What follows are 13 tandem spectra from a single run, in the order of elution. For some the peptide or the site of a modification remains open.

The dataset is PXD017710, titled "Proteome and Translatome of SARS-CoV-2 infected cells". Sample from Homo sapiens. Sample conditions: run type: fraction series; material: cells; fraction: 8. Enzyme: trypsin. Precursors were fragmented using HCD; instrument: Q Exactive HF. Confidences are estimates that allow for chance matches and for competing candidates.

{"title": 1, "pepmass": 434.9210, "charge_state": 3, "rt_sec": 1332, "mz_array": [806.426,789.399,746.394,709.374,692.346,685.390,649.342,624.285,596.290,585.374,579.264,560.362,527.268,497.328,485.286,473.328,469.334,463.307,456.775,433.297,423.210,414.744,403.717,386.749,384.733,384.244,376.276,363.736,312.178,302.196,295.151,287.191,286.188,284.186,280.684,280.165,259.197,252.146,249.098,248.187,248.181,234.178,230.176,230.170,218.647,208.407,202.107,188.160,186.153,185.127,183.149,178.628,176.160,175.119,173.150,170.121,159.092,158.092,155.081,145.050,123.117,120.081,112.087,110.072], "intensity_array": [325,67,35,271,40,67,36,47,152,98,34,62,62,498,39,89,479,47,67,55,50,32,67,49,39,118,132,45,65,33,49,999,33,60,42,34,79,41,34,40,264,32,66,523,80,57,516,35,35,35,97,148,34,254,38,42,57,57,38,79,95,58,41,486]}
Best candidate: (tmt)-GPLPLS(-h2o)SQHR
Reliability: highly likely, 85%
Competing matches: none
Precursor error: +0.4 ppm | Explained intensity: 61% | Neutral mass: 1301.741 Da | Order not fixed by the main ion series: S7-Q8
Ion assignments:
175.119: y1
312.178: y2
527.268: y4
596.290: y5
709.374: y6
806.426: y7
403.717: y7^2+
287.191: b1
384.244: b2
497.328: b3
158.092: y1-NH3
295.151: y2-NH3
423.210: y3-NH3
579.264: y5-NH3
692.346: y6-NH3
789.399: y7-NH3
259.197: a1
469.334: a3
280.165: int. PLS(-h2o)
110.072: Imm-H
112.087: Imm-R-NH3
230.170: intact tag

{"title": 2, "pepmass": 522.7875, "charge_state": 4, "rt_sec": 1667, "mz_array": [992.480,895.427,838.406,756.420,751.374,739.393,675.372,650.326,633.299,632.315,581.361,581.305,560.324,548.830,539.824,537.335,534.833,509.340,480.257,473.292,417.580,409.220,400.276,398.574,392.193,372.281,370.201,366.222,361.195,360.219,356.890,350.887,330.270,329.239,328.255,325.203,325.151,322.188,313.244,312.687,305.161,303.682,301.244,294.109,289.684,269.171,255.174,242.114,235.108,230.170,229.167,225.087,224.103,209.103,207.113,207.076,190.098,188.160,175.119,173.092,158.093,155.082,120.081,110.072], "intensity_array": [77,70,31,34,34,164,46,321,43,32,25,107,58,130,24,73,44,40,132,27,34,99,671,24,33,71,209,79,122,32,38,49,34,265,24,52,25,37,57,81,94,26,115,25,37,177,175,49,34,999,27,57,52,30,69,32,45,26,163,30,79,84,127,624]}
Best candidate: (tmt)-VAHSDK(tmt)PGSTS(-h2o)TASFR
Reliability: highly likely, 90%
Competing matches: none
Precursor error: +2.1 ppm | Explained intensity: 88% | Neutral mass: 2087.121 Da | Order not fixed by the main ion series: none
Ion assignments:
175.119: y1
322.188: y2
409.220: y3
480.257: y4
581.305: y5
650.326: y6
751.374: y7
838.406: y8
895.427: y9
992.480: y10
675.372: y11^2+
329.239: b1
400.276: b2
537.335: b3
269.171: b3^2+
312.687: b4^2+
739.393: b5
370.201: b5^2+
548.830: b6^2+
366.222: b6^3+
398.574: b7^3+
417.580: b8^3+
158.093: y1-NH3
305.161: y2-NH3
392.193: y3-NH3
632.315: y6-H2O
633.299: y6-NH3
303.682: b4-H2O^2+
361.195: b5-H2O^2+
539.824: b6-H2O^2+
301.244: a1
372.281: a2
509.340: a3
155.082: int. PG
173.092: int. TA
207.113: int. SF-CO
209.103: int. AH
224.103: int. PGS-H2O
235.108: int. SF
242.114: int. PGS
473.292: int. DK(tmt)
560.324: int. SDK(tmt)
110.072: Imm-H
120.081: Imm-F
230.170: intact tag

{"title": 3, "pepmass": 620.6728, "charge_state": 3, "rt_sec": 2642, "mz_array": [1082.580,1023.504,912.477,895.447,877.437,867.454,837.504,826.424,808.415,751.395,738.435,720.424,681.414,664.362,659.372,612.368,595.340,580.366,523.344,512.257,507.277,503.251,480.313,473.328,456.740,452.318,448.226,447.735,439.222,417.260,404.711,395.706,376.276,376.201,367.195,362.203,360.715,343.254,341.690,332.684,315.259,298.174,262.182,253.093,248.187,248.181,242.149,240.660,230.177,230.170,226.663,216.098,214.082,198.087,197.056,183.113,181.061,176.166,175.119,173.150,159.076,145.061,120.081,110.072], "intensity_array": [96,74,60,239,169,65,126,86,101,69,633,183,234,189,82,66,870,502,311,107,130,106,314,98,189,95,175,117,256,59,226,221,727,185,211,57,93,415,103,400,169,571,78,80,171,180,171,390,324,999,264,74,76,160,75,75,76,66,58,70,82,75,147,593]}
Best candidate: no reliable match
Neutral mass: 1858.997 Da

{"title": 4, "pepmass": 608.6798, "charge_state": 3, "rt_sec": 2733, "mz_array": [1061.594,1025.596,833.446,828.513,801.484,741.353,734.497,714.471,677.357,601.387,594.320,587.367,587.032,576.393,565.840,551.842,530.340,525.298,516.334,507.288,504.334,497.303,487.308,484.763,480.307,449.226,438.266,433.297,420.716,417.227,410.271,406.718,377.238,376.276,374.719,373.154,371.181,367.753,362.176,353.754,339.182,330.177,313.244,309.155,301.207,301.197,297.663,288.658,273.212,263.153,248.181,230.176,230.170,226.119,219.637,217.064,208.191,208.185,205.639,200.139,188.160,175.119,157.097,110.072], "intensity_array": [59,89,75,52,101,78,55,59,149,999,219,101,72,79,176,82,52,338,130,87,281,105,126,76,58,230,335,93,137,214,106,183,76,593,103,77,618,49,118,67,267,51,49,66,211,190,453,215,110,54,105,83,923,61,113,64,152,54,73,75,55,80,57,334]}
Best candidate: (tmt)-AHSS(-h2o)M(ox)VGVNLPQK(tmt)
Reliability: highly likely, 90%
Competing matches: none
Precursor error: +2.5 ppm | Explained intensity: 71% | Neutral mass: 1823.018 Da | Order not fixed by the main ion series: none
Ion assignments:
376.276: y1
504.334: y2
601.387: y3
301.197: y3^2+
714.471: y4
828.513: y5
301.207: b1
438.266: b2
219.637: b2^2+
525.298: b3
263.153: b3^2+
594.320: b4
297.663: b4^2+
741.353: b5
371.181: b5^2+
420.716: b6^2+
449.226: b7^2+
487.308: y2-NH3
507.288: b3-H2O
288.658: b4-H2O^2+
677.357: b5-CH4SO
362.176: b5-H2O^2+
833.446: b7-CH4SO
273.212: a1
410.271: a2
497.303: a3
157.097: int. VG
217.064: int. S(-h2o)M(ox)
226.119: int. PQ
373.154: int. S(-h2o)M(ox)VG
110.072: Imm-H
230.170: intact tag

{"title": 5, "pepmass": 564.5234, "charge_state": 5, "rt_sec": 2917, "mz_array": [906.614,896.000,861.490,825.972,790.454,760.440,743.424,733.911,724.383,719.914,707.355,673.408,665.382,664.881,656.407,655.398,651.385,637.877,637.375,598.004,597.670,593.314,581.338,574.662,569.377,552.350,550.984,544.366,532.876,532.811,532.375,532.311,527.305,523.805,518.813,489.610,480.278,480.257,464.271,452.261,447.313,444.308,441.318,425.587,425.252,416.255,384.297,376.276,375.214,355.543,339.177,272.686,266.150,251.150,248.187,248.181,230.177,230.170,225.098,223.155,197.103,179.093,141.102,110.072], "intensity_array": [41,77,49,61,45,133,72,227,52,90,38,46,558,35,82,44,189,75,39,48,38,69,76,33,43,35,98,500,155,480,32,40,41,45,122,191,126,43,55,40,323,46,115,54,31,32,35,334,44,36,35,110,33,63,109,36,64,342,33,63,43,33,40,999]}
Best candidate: (tmt)-SFENK(tmt)PPAHIAASHLSEPAK(tmt)
Reliability: almost certain, 99%
Competing matches: none
Precursor error: +2.1 ppm | Explained intensity: 71% | Neutral mass: 2817.581 Da | Order not fixed by the main ion series: S1-F2, P7-A8, S13-L15
Ion assignments:
376.276: y1
447.313: y2
544.366: y3
272.686: y3^2+
673.408: y4
760.440: y5
464.271: b2
593.314: b3
707.355: b4
532.811: b5^2+
581.338: b6^2+
665.382: b8^2+
733.911: b9^2+
489.610: b9^3+
790.454: b10^2+
527.305: b10^3+
825.972: b11^2+
550.984: b11^3+
861.490: b12^2+
574.662: b12^3+
655.398: y4-H2O
523.805: b5-H2O^2+
896.000: b13-H2O^2+
197.103: int. SH-CO
223.155: int. HI-CO
225.098: int. SH
251.150: int. HI
266.150: int. PPA
110.072: Imm-H
230.170: intact tag

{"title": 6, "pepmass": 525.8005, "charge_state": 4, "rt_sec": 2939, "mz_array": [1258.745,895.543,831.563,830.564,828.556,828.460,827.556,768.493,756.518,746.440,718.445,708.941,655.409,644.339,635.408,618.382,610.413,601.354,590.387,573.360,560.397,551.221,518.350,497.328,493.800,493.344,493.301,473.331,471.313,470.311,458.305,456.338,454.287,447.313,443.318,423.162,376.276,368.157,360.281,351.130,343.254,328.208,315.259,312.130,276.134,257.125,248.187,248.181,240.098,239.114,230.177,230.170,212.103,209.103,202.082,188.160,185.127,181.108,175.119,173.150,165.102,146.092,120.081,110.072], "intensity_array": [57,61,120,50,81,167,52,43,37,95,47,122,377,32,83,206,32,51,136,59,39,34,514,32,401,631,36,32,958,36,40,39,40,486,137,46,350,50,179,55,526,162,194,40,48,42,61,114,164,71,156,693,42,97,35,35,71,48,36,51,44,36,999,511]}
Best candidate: (tmt)-LQFQQQQNSIHAAK(tmt) picked at isotope +1
Reliability: almost certain, 99%
Competing matches: none
Explained intensity: 66% | Neutral mass: 2099.173 Da (M+1 peak) | Order not fixed by the main ion series: Q5-S9
Ion assignments:
376.276: y1
447.313: y2
518.350: y3
655.409: y4
328.208: y4^2+
768.493: y5
343.254: b1
471.313: b2
618.382: b3
746.440: b4
454.287: b2-NH3
601.354: b3-NH3
315.259: a1
443.318: a2
590.387: a3
718.445: a4
181.108: int. HA-CO
202.082: int. NS
209.103: int. HA
257.125: int. QQ
276.134: int. QF
110.072: Imm-H
120.081: Imm-F
230.170: intact tag

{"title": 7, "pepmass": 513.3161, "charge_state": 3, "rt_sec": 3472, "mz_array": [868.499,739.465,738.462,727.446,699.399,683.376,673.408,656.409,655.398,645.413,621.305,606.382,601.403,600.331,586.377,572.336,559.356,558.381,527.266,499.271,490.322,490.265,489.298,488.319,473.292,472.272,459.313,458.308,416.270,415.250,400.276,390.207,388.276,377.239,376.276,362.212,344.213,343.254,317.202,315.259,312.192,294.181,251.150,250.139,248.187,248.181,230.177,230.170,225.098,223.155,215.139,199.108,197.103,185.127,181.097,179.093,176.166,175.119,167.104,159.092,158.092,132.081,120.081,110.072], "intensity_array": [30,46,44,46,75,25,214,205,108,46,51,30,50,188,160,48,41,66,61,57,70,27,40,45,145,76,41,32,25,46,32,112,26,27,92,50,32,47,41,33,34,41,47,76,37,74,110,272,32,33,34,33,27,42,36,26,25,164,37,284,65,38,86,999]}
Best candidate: (tmt)-NAGQVVHLTLVR picked at isotope +2
Reliability: almost certain, 99%
Competing matches: none
Explained intensity: 41% | Neutral mass: 1536.926 Da (M+2 peak) | Order not fixed by the main ion series: T9-V11
Ion assignments:
175.119: y1
488.319: y4
601.403: y5
738.462: y6
344.213: b1
415.250: b2
472.272: b3
600.331: b4
699.399: b5
158.092: y1-NH3
572.336: a4
110.072: Imm-H
230.170: intact tag
739.465: y6 isotope

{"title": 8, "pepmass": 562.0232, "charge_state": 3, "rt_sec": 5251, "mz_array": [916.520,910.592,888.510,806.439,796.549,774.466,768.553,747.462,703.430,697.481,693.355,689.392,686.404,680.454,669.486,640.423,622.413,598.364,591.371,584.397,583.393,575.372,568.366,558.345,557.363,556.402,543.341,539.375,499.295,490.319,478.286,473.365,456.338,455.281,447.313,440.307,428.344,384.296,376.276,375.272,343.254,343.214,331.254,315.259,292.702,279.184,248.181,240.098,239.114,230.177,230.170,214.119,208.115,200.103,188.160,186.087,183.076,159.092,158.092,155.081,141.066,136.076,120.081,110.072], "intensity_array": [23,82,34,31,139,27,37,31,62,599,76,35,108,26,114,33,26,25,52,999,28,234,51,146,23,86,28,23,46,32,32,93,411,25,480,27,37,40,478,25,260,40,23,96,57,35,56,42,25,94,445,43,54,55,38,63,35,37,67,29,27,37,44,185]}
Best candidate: (tmt)-ILQVRAASAPAK(tmt) picked at isotope +1
Reliability: more likely than not, 70%
Competing matches: (tmt)-ILQ(deam)VRAASAPAK(tmt) (less likely, 15%)
Neutral mass: 1683.048 Da (M+1 peak)
Ion assignments, taking the likeliest candidate:
376.276: y1
447.313: y2
343.254: b1
456.338: b2
584.397: b3
315.259: a1
428.344: a2
556.402: a3
230.170: intact tag

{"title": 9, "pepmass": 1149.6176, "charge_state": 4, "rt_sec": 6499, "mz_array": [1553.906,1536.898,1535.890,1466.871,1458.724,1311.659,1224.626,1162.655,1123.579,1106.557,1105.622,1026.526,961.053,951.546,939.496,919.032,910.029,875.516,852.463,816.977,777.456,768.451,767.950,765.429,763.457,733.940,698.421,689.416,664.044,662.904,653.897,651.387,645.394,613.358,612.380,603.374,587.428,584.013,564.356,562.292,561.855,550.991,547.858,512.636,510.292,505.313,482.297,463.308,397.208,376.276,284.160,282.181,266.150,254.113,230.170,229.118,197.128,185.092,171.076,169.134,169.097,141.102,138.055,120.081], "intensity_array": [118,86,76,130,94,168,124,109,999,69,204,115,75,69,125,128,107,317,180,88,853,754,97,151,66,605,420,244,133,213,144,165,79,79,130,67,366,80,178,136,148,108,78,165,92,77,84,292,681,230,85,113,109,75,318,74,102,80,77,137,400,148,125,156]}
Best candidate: (tmt)-K(tmt)PHTSLTTAASPVSTSAGGIMTAPAIDIFSTPSSSNSTSK(tmt) picked at isotope +2
Reliability: almost certain, 99%
Competing matches: none
Explained intensity: 89% | Neutral mass: 4594.441 Da (M+2 peak) | Order not fixed by the main ion series: P2-S5, T15-G19, I20-I28
Ion assignments:
376.276: y1
463.308: y2
564.356: y3
651.387: y4
765.429: y5
852.463: y6
939.496: y7
1026.526: y8
1123.579: y9
562.292: y9^2+
1224.626: y10
1311.659: y11
1458.724: y12
587.428: b1
505.313: b5^2+
561.855: b6^2+
612.380: b7^2+
662.904: b8^2+
698.421: b9^2+
1466.871: b10
733.940: b10^2+
1553.906: b11
777.456: b11^2+
550.991: b12^3+
875.516: b13^2+
584.013: b13^3+
919.032: b14^2+
1105.622: b19^2+
1106.557: y9-NH3
603.374: b7-H2O^2+
653.897: b8-H2O^2+
689.416: b9-H2O^2+
1535.890: b11-H2O
768.451: b11-H2O^2+
816.977: b12-H2O^2+
910.029: b14-H2O^2+
141.102: int. AP-CO
169.097: int. AP
169.134: int. PV-CO
185.092: int. SP
197.128: int. PV
229.118: int. ID
266.150: int. SPV-H2O
282.181: int. PAI
284.160: int. SPV
397.208: int. PAID
510.292: int. PAIDI
120.081: Imm-F
230.170: intact tag
1536.898: b11-H2O isotope

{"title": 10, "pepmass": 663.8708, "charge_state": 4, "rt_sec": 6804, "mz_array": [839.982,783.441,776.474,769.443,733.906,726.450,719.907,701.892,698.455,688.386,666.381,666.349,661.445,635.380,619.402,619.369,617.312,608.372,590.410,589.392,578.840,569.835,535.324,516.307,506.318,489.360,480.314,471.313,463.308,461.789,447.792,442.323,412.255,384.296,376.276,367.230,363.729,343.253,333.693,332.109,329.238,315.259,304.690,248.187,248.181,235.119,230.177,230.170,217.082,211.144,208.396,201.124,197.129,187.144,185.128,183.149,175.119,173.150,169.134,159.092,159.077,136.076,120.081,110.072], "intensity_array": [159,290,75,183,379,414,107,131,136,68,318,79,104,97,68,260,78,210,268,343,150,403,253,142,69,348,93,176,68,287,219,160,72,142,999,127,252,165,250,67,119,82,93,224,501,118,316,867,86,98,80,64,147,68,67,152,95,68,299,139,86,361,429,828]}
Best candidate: (tmt)-VIFHPVFSVM(ox)VSASEDATIK(tmt) picked at isotope +1
Reliability: almost certain, 99%
Competing matches: none
Explained intensity: 57% | Neutral mass: 2651.454 Da (M+1 peak) | Order not fixed by the main ion series: V9-M10, V11-E15
Ion assignments:
376.276: y1
489.360: y2
590.410: y3
661.445: y4
776.474: y5
329.238: b1
442.323: b2
589.392: b3
726.450: b4
363.729: b4^2+
412.255: b5^2+
461.789: b6^2+
535.324: b7^2+
578.840: b8^2+
701.892: b10^2+
569.835: b8-H2O^2+
619.369: b9-H2O^2+
698.455: a4
159.077: int. SA
169.134: int. PV-CO
197.129: int. PV
217.082: int. SE
235.119: int. HP
332.109: int. SED
110.072: Imm-H
120.081: Imm-F
230.170: intact tag

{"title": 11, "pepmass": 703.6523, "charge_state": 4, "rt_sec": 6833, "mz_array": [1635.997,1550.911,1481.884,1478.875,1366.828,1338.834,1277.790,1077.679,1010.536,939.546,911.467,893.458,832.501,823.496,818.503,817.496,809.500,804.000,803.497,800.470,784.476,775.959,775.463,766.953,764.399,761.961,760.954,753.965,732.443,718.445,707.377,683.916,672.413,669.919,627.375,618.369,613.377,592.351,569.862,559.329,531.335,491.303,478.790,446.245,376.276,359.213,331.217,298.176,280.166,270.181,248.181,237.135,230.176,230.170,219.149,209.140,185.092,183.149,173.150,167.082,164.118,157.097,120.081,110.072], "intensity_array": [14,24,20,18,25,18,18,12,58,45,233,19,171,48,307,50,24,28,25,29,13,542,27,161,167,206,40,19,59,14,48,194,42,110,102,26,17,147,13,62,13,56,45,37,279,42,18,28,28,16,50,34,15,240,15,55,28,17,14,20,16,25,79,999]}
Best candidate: (tmt)-ESILQRPLSLPSLHVFGDTDK(tmt) picked at isotope +1
Reliability: almost certain, 99%
Competing matches: none
Explained intensity: 79% | Neutral mass: 2810.580 Da (M+1 peak) | Order not fixed by the main ion series: P7-S9
Ion assignments:
376.276: y1
491.303: y2
592.351: y3
707.377: y4
764.399: y5
911.467: y6
1010.536: y7
359.213: b1
446.245: b2
559.329: b3
672.413: b4
800.470: b5
478.790: b6^2+
627.375: b9^2+
1366.828: b10
683.916: b10^2+
732.443: b11^2+
1550.911: b12
775.959: b12^2+
832.501: b13^2+
893.458: y6-H2O
939.546: b6-NH3
618.369: b9-H2O^2+
766.953: b12-H2O^2+
823.496: b13-H2O^2+
331.217: a1
531.335: a3
1338.834: a10
157.097: int. PS-CO
167.082: int. PS-H2O
185.092: int. PS
209.140: int. HV-CO
237.135: int. HV
280.166: int. PLS-H2O
298.176: int. PLS
110.072: Imm-H
120.081: Imm-F
230.170: intact tag

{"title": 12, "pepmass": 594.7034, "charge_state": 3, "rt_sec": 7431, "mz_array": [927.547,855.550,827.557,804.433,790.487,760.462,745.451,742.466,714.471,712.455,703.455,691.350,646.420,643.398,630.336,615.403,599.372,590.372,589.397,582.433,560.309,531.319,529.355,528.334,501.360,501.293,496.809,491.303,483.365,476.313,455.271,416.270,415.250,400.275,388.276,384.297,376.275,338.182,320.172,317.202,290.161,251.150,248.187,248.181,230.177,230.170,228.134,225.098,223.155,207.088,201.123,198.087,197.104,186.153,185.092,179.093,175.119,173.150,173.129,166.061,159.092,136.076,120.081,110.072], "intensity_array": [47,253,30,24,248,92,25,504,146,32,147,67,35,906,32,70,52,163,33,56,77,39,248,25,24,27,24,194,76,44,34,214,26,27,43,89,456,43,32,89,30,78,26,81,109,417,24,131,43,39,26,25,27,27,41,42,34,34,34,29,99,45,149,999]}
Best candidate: (tmt)-SVLNVLHSLVDK(tmt)
Reliability: almost certain, 99%
Competing matches: none
Precursor error: +3.8 ppm | Explained intensity: 78% | Neutral mass: 1781.088 Da | Order not fixed by the main ion series: none
Ion assignments:
376.275: y1
491.303: y2
590.372: y3
703.455: y4
790.487: y5
927.547: y6
317.202: b1
416.270: b2
529.355: b3
643.398: b4
742.466: b5
855.550: b6
496.809: b7^2+
455.271: y6-H2O^2+
531.319: b8-H2O^2+
388.276: a2
501.360: a3
615.403: a4
714.471: a5
827.557: a6
173.129: int. SL-CO
197.104: int. HS-CO
201.123: int. SL
207.088: int. HS-H2O
223.155: int. LH-CO
225.098: int. HS
228.134: int. LN
251.150: int. LH
320.172: int. LHS-H2O
338.182: int. LHS
110.072: Imm-H
230.170: intact tag

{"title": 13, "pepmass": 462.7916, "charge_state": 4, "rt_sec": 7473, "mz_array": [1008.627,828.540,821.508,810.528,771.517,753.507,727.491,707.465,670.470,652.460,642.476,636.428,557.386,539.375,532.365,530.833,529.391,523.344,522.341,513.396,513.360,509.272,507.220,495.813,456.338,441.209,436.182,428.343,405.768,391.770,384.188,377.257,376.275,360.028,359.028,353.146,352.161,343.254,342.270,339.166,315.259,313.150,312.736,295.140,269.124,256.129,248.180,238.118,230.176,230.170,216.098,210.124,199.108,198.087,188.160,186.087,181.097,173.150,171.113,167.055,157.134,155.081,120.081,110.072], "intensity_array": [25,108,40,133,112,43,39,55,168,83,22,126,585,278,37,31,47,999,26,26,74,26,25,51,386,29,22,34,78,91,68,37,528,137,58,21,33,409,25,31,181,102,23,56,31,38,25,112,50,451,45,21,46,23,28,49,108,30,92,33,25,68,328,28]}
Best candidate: (tmt)-IITLTGPTNAIFK(tmt) picked at isotope +1
Reliability: almost certain, 99%
Competing matches: none
Explained intensity: 83% | Neutral mass: 1847.137 Da (M+1 peak) | Order not fixed by the main ion series: P7-T8
Ion assignments:
376.275: y1
523.344: y2
636.428: y3
707.465: y4
821.508: y5
343.254: b1
456.338: b2
557.386: b3
670.470: b4
771.517: b5
828.540: b6
539.375: b3-H2O
652.460: b4-H2O
753.507: b5-H2O
810.528: b6-H2O
1008.627: b8-H2O
315.259: a1
428.343: a2
529.391: a3
642.476: a4
155.081: int. GP
171.113: int. PT-CO
181.097: int. PT-H2O
186.087: int. NA
198.087: int. TN-H2O
199.108: int. PT
216.098: int. TN
238.118: int. TGP-H2O
256.129: int. TGP
295.140: int. PTN-H2O
313.150: int. PTN
384.188: int. PTNA
120.081: Imm-F
230.170: intact tag